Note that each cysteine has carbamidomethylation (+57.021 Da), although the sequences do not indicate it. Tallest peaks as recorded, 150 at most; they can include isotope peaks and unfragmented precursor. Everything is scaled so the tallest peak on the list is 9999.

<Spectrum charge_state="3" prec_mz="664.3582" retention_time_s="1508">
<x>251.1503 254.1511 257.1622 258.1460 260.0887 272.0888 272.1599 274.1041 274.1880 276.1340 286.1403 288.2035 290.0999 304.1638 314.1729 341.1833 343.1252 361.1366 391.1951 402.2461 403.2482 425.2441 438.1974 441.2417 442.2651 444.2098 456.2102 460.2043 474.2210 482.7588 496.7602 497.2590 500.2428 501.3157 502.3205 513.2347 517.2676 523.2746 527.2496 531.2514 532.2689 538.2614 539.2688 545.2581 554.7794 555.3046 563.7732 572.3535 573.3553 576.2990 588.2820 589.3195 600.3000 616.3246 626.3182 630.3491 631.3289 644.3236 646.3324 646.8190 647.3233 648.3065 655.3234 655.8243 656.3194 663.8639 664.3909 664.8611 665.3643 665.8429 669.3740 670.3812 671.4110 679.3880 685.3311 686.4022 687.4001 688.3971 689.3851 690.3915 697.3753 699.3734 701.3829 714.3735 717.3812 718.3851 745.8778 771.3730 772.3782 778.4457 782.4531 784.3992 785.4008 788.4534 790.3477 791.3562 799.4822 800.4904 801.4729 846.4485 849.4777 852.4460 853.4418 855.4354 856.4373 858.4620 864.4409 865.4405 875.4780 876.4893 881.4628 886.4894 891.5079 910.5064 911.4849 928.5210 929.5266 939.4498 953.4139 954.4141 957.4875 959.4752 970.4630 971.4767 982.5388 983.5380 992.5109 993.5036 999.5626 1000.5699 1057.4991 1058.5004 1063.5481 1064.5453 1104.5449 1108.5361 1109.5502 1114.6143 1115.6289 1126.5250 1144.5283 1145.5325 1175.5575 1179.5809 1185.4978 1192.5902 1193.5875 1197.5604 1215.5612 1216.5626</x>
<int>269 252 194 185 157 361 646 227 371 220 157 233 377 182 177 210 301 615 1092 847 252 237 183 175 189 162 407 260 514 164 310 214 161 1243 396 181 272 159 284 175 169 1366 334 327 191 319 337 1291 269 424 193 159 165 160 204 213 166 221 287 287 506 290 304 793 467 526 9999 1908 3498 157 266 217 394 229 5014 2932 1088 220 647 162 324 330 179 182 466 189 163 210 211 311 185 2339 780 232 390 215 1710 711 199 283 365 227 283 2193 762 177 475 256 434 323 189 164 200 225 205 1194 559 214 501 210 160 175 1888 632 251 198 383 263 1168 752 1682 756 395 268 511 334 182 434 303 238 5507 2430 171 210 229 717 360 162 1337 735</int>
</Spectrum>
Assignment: LKEASTSFQAELNAVQVR
Confidence: confident
Calculated monoisotopic mass: 1990.0484 Da | Mass error: +2.2 ppm | Explained intensity: 25% | Taxon: Myxococcus xanthus | Precursor neutral mass: 1990.053 Da
Fragment assignments: y2-NH3 at 257.1622, y2 at 274.1880, AEL internal at 314.1729, y3 at 402.2461, y3 iso1 at 403.2482, b4-NH3 at 425.2441, b4 at 442.2651, b9²⁺ at 496.7602, b9²⁺ iso1 at 497.2590, y4 at 501.3157, y4 iso1 at 502.3205, b10-H2O²⁺ at 523.2746, y10-H2O²⁺ at 555.3046, y5 at 572.3535, y5 iso1 at 573.3553, b11-NH3²⁺ at 588.2820, b6 at 630.3491, y6-NH3 at 669.3740, y6-NH3 iso1 at 670.3812, y6 at 686.4022, y6 iso1 at 687.4001, y6 iso2 at 688.3971, b7-H2O at 699.3734, b7 at 717.3812, b7 iso1 at 718.3851, b14²⁺ at 745.8778, y7-NH3 at 782.4531, y7 at 799.4822, y7 iso1 at 800.4904, b8-H2O at 846.4485, b8 at 864.4409, b8 iso1 at 865.4405, y8-H2O at 910.5064, y8 at 928.5210, y8 iso1 at 929.5266, y9-NH3 at 982.5388, y9-NH3 iso1 at 983.5380, b9 at 992.5109, y9 at 999.5626, y9 iso1 at 1000.5699, b10 at 1063.5481, b10 iso1 at 1064.5453, b11-NH3 at 1175.5575, b11 at 1192.5902, b11 iso1 at 1193.5875
Apparently also in the isolation window: KNMEASEYYSVLSDVQK/3 at m/z 664.32, with y5 at 576.2990, y6 at 689.3851, y7 at 788.4534, b7 at 790.3477, b8 at 953.4139

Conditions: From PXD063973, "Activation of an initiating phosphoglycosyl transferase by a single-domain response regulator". Species: Myxococcus xanthus DK 1622. The sample: strain: DK1622 background; material: cells. Proteolytic enzyme: trypsin. Acquisition: HCD on Orbitrap Exploris 480.